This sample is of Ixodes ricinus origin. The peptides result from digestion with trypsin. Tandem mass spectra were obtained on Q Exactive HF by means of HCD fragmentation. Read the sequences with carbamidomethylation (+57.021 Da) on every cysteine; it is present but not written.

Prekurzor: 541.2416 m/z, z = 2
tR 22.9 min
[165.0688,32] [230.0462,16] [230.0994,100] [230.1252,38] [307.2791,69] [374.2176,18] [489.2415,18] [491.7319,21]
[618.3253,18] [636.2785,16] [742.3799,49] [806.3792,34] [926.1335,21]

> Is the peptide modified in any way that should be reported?
Yep: oxidation on M1 and oxidation on M5.

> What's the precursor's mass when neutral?
M = (m/z − 1.00728) × 2 = 1080.469 Da.

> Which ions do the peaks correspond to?
y7-CH4SO 742.38; y7 806.38; y3 374.22; y4 489.24; y5 636.28

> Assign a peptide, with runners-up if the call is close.
1. M[Oxidation]QGLM[Oxidation]DQAR: confident, 99%

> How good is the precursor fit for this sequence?
Error -0.5 ppm vs. calculated m/z 541.2419.